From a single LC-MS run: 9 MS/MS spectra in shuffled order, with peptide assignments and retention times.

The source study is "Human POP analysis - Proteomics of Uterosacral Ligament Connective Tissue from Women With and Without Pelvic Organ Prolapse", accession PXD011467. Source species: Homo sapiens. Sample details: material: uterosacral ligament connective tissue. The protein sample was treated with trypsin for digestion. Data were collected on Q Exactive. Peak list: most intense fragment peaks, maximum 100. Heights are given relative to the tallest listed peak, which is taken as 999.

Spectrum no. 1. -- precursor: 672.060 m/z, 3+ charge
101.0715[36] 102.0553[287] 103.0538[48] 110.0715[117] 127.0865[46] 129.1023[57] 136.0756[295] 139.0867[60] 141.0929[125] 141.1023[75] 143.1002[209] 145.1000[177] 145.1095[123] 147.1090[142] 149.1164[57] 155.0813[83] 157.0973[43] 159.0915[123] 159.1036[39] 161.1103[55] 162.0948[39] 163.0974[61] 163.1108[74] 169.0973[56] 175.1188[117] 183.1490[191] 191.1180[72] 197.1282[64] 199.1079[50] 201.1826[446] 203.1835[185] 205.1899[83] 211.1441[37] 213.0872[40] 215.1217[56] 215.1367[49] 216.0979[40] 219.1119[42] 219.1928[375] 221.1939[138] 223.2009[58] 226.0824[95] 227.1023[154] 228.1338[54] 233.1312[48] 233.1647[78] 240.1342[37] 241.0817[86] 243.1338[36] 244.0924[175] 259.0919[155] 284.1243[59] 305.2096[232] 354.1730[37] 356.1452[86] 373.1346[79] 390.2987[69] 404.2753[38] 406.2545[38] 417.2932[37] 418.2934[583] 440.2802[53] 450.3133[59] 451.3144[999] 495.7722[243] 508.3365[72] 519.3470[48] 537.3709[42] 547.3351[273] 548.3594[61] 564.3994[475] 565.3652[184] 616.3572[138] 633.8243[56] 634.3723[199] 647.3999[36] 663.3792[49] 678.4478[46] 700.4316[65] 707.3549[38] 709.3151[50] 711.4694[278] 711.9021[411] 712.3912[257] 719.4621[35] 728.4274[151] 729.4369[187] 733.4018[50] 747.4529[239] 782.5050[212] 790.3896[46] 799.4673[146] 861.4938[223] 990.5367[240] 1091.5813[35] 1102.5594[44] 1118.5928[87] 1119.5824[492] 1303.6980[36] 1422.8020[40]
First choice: (+304.21)-IESLNEEIAFLK(+304.21)
Confidence in the match: 99%
Fragment annotation: 102.06 immonium E | 305.21 cleaved tag | 373.13 int. NEE | 390.30 a1 | 418.29 b1 | 451.31 y1 | 519.35 a2 | 547.34 b2 | 564.40 y2 | 616.36 b3-H2O | 634.37 b3 | 711.47 y3 | 719.46 a4 | 729.44 b4-H2O | 747.45 b4 | 782.51 y4 | 861.49 b5 | 990.54 b6 | 1091.58 a7 | 1102.56 b7-NH3 | 1119.58 b7 | 1303.70 b9
Retention time: 75.0 min

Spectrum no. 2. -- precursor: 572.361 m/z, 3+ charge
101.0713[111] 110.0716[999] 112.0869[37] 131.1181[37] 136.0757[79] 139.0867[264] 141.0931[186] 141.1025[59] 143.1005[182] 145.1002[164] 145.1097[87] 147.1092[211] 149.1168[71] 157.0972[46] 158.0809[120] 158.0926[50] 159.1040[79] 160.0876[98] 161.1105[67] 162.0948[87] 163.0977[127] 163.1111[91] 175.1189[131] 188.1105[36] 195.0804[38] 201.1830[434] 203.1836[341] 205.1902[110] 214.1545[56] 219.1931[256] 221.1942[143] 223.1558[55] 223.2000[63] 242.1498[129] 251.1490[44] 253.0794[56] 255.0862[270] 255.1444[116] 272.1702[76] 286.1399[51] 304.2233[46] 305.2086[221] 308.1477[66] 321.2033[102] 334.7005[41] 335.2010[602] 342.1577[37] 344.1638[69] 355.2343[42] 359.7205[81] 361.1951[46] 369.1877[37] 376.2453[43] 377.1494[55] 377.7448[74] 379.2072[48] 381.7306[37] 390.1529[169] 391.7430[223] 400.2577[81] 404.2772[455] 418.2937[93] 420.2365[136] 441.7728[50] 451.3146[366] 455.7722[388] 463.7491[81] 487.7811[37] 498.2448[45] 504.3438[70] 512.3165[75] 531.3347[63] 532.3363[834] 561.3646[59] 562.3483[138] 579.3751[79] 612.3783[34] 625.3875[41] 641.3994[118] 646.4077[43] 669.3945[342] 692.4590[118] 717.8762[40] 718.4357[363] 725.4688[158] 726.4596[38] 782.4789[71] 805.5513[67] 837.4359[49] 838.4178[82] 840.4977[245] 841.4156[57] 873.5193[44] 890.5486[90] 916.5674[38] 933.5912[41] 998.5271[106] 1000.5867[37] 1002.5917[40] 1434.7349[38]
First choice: (+304.21)-VQHIQLLQK(+304.21)
Confidence in the match: 99%
Fragment annotation: 101.07 immonium Q | 110.07 immonium H | 305.21 cleaved tag | 335.20 b3^2+ | 355.23 int. IQL | 379.21 int. QHI | 391.74 b4^2+ | 404.28 b1 | 451.31 y1 | 455.77 b5^2+ | 504.34 a2 | 512.32 b6^2+ | 532.34 b2 | 561.36 y2-H2O | 562.35 y2-NH3 | 579.38 y2 | 641.40 a3 | 669.39 b3 | 692.46 y3 | 782.48 b4 | 805.55 y4 | 916.57 y5-NH3 | 933.59 y5
Retention time: 35.7 min

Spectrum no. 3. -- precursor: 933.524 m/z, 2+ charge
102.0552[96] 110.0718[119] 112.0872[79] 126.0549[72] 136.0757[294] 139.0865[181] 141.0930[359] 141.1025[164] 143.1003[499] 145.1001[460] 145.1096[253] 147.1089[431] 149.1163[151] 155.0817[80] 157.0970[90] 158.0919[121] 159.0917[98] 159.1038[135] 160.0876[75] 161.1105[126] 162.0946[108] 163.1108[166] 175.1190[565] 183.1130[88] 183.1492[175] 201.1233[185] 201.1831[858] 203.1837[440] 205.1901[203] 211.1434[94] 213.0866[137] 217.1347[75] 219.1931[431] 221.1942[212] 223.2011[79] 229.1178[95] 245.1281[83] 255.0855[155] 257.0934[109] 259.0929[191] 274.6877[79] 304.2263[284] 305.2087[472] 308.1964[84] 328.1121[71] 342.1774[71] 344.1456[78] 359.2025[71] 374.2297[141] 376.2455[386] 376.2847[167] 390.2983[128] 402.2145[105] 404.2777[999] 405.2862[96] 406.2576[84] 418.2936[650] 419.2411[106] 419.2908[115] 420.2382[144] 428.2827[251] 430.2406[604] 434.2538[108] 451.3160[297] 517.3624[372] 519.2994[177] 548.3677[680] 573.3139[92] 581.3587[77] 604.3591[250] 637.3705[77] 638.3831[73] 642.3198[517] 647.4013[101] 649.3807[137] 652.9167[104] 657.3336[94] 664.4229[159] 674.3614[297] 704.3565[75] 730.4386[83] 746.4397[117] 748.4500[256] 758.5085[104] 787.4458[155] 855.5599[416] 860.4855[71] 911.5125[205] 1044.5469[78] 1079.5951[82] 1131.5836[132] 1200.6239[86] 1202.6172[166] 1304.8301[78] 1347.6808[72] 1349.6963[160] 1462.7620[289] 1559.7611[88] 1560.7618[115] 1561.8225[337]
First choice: (+304.21)-VLFASQEIPASPFR
Confidence in the match: 99%
Fragment annotation: 102.06 immonium E | 112.09 immonium R-NH3 | 158.09 y1-NH3 | 175.12 y1 | 376.28 a1 | 402.21 y3-NH3 | 404.28 b1 | 419.24 y3 | 517.36 b2 | 657.33 y6-NH3 | 664.42 b3 | 674.36 y6 | 787.45 y7 | 1044.55 y9 | 1079.60 b7 | 1131.58 y10 | 1202.62 y11 | 1349.70 y12 | 1462.76 y13
Retention time: 66.6 min

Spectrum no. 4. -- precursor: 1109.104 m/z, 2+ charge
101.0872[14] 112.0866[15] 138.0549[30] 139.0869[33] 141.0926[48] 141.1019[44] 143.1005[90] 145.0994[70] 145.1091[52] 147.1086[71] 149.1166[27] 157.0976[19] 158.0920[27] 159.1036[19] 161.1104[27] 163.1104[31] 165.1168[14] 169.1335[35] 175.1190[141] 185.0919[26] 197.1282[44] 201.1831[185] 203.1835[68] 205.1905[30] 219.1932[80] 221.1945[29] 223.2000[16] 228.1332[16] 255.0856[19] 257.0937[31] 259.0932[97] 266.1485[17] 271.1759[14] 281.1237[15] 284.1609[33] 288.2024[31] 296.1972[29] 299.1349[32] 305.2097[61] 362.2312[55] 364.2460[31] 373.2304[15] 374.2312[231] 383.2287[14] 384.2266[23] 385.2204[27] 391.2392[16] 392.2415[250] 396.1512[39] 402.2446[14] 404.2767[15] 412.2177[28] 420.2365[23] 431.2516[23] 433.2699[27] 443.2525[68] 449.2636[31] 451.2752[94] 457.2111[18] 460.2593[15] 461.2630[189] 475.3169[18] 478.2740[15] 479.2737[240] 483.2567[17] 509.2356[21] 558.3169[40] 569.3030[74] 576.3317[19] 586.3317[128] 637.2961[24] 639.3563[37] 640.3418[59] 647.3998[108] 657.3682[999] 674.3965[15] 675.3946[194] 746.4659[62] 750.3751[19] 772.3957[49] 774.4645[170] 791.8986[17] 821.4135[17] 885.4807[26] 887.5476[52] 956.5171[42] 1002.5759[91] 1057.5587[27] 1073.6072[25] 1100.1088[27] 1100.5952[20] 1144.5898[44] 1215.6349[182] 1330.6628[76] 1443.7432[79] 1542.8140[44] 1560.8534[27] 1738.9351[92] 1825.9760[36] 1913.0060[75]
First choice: (+304.21)-SSPVVIDASTAIDAPSNLR
Confidence in the match: 99%
Fragment annotation: 112.09 immonium R-NH3 | 157.10 int. SP-CO | 158.09 y1-NH3 | 169.13 int. PV-CO | 175.12 y1 | 185.09 int. SP | 197.13 int. PV | 228.13 int. NL | 266.15 int. SPV-H2O | 271.18 y2-NH3 | 281.12 int. PSN-H2O | 284.16 int. SPV | 288.20 y2 | 296.20 int. PVV | 299.13 int. PSN | 364.25 a1 | 383.23 int. SPVV | 385.22 y3-NH3 | 392.24 b1 | 402.24 y3 | 412.22 int. PSNL | 451.28 a2 | 461.26 b2-H2O | 479.27 b2 | 558.32 b3-H2O | 569.30 y5-NH3 | 576.33 b3 | 586.33 y5 | 639.36 y6-H2O | 640.34 y6-NH3 | 647.40 a4 | 657.37 y6 | 675.39 b4 | 772.40 y7 | 774.46 b5 | 885.48 y8 | 887.55 b6 | 956.52 y9 | 1002.58 b7 | 1057.56 y10 | 1073.61 b8 | 1100.11 p-H2O^2+ | 1100.60 p-NH3^2+ | 1144.59 y11 | 1215.63 y12 | 1330.66 y13 | 1443.74 y14 | 1542.81 y15 | 1560.85 b13 | 1738.94 y17 | 1825.98 y18 | 1913.01 b17-NH3
Retention time: 53.6 min

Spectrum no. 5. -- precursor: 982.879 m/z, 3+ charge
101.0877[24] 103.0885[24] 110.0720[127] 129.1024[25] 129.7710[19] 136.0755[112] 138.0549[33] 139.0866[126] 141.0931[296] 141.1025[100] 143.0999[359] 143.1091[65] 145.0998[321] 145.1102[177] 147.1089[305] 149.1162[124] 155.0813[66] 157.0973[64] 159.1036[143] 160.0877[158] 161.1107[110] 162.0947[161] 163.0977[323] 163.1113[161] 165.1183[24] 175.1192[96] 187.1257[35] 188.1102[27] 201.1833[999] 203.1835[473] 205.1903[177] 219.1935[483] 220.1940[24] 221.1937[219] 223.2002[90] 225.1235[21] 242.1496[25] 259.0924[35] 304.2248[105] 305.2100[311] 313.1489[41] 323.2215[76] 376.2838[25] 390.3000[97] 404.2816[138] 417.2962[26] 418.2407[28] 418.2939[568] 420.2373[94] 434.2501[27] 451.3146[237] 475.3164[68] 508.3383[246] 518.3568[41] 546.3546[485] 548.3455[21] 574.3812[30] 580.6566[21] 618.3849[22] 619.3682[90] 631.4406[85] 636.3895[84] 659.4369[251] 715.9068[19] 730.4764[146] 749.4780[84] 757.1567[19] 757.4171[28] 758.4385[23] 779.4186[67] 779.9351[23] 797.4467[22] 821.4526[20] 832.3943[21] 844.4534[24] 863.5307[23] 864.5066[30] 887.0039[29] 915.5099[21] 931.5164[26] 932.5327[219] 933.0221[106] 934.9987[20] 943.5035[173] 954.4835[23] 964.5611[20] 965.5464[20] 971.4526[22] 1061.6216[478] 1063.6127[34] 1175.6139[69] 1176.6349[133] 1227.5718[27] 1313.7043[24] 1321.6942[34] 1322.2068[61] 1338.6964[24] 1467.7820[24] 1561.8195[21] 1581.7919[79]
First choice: (+304.21)-LQIASDENYK(+304.21)DPTNLQGK(+304.21)
Confidence in the match: 99%
Fragment annotation: 136.08 immonium Y | 305.21 cleaved tag | 313.15 int. PTN | 390.30 a1 | 418.29 b1 | 451.31 y1 | 508.34 y2 | 518.36 a2 | 546.35 b2 | 618.38 y3-H2O | 619.37 y3-NH3 | 631.44 a3 | 636.39 y3 | 659.44 b3 | 730.48 b4 | 749.48 y4 | 863.53 y5 | 915.51 b6-NH3 | 932.53 b6 | 935.00 b11-NH3^2+ | 943.50 b11^2+ | 964.56 y6 | 1061.62 y7 | 1175.61 b8 | 1176.63 y8 | 1338.70 b9
Retention time: 45.0 min

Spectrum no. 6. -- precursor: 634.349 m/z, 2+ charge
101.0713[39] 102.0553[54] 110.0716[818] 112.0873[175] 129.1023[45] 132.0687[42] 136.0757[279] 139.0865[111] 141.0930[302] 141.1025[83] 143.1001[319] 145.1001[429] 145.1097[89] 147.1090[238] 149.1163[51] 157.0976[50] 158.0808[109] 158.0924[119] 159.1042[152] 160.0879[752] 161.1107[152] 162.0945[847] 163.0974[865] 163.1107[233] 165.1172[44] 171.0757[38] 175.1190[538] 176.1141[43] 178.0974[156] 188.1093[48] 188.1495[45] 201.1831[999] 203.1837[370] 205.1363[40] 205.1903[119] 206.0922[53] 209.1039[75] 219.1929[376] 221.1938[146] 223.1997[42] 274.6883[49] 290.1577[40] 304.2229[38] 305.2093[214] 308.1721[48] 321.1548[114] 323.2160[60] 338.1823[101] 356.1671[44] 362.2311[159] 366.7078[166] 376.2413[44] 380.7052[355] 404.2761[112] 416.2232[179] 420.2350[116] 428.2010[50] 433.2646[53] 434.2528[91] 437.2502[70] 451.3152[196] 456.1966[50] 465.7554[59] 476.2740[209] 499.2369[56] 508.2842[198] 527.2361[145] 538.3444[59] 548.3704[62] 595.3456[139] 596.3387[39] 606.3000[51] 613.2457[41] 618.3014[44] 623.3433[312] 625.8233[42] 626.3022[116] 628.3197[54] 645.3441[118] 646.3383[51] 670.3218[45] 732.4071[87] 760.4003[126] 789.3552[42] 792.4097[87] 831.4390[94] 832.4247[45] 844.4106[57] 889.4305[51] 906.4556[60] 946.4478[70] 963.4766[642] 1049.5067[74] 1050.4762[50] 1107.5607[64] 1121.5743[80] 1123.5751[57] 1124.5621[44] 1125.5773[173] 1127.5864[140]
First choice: (+304.21)-GNFHAVYR
Confidence in the match: 90%
Fragment annotation: 110.07 immonium H | 112.09 immonium R-NH3 | 136.08 immonium Y | 158.09 y1-NH3 | 175.12 y1 | 305.21 cleaved tag | 308.17 int. HAV | 321.15 y2-NH3 | 338.18 y2 | 362.23 b1 | 380.71 b4^2+ | 416.22 b5^2+ | 437.25 y3 | 465.76 b6^2+ | 476.27 b2 | 508.28 y4 | 595.35 a3 | 623.34 b3 | 625.82 p-NH3^2+ | 628.32 y5-NH3 | 645.34 y5 | 732.41 a4 | 760.40 b4 | 792.41 y6 | 831.44 b5 | 889.43 y7-NH3 | 906.46 y7
Retention time: 22.7 min

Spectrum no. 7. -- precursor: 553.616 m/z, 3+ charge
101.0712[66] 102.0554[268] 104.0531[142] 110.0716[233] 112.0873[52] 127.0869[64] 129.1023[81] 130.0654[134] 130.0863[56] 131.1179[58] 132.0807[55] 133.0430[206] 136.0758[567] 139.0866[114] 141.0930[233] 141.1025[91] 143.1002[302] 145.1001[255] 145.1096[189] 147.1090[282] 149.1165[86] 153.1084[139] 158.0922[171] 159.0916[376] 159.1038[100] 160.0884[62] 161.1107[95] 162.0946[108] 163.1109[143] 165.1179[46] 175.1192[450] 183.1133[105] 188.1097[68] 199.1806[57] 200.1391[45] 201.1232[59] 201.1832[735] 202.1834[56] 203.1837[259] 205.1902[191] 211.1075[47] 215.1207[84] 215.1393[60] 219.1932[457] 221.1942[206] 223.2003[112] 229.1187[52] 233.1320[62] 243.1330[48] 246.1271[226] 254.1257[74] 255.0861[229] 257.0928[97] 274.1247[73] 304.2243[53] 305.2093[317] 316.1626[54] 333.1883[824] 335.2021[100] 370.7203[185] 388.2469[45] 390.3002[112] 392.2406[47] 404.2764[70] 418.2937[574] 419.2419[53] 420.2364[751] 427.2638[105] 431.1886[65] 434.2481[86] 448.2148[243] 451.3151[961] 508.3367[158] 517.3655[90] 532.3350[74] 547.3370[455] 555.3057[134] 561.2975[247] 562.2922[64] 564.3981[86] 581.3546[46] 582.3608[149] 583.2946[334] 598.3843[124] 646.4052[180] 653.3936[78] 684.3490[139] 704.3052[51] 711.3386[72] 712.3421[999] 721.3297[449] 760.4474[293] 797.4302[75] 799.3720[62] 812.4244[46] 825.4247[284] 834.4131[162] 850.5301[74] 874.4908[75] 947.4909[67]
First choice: (+304.21)-DYELLC(+57.02)LDGTR
Confidence in the match: 99%
Fragment annotation: 102.06 immonium E | 112.09 immonium R-NH3 | 133.04 immonium C(cam) | 136.08 immonium Y | 158.09 y1-NH3 | 175.12 y1 | 305.21 cleaved tag | 316.16 y3-NH3 | 333.19 y3 | 392.24 a1 | 420.24 b1 | 431.19 y4-NH3 | 448.21 y4 | 555.31 a2 | 561.30 y5 | 583.29 b2 | 684.35 a3 | 704.31 y6-NH3 | 712.34 b3 | 721.33 y6 | 797.43 a4 | 825.42 b4 | 834.41 y7 | 947.49 y8
Retention time: 52.3 min

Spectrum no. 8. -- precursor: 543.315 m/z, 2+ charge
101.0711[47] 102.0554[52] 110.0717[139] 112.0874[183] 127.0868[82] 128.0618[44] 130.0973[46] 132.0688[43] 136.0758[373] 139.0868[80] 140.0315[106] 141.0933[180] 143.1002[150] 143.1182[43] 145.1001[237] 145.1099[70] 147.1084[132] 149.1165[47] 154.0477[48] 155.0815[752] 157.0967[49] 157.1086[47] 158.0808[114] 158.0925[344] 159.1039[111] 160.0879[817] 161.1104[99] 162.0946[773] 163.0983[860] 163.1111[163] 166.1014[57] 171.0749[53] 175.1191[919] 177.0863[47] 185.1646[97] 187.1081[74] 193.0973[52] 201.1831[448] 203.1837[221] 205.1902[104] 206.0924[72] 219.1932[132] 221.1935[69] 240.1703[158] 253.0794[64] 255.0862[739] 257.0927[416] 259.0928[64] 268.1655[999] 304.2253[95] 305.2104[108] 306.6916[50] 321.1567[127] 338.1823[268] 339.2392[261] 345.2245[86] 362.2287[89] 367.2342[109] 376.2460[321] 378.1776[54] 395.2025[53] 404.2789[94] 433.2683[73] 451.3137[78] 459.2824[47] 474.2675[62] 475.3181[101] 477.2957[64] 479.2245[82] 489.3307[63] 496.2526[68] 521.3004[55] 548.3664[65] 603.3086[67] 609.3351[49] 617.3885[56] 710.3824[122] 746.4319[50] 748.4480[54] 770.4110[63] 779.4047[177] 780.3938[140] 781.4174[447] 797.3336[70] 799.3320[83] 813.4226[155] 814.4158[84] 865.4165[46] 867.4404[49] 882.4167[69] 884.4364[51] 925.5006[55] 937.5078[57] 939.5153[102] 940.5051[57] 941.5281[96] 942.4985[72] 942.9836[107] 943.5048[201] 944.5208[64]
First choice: (+304.21)-ATITGYR
Confidence in the match: 99%
Fragment annotation: 112.09 immonium R-NH3 | 136.08 immonium Y | 157.11 y1-H2O | 158.09 y1-NH3 | 175.12 y1 | 305.21 cleaved tag | 321.16 y2-NH3 | 338.18 y2 | 376.25 b1 | 378.18 y3-NH3 | 395.20 y3 | 459.28 b2-H2O | 477.30 b2 | 479.22 y4-NH3 | 496.25 y4 | 609.34 y5 | 710.38 y6 | 748.45 b5
Retention time: 26.6 min

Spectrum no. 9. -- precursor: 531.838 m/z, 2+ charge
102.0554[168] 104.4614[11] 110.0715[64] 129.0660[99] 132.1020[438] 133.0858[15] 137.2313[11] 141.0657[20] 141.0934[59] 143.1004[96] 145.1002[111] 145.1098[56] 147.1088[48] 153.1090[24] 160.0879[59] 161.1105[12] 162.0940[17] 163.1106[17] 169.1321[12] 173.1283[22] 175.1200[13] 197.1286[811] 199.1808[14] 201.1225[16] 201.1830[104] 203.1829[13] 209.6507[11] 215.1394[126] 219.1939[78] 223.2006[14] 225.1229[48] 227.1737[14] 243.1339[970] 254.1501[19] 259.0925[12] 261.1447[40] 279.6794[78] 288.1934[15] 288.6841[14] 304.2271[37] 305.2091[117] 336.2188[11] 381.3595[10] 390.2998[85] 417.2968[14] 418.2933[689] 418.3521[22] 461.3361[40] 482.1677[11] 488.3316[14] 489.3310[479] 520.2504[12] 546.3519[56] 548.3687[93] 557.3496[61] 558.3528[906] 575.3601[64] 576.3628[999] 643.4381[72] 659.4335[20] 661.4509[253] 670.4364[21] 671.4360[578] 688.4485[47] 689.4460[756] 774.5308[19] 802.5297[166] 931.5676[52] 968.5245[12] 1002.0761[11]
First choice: (+304.21)-LASLIEI
Confidence in the match: 95%
Fragment annotation: 102.06 immonium E | 132.10 y1 | 173.13 int. SL-CO | 199.18 int. LI-CO | 201.12 int. SL | 227.17 int. LI | 243.13 y2-H2O | 261.14 y2 | 305.21 cleaved tag | 390.30 a1 | 418.29 b1 | 461.34 a2 | 489.33 b2 | 548.37 a3 | 558.35 b3-H2O | 576.36 b3 | 661.45 a4 | 671.44 b4-H2O | 689.45 b4 | 774.53 a5 | 802.53 b5 | 931.57 b6
Retention time: 100.1 min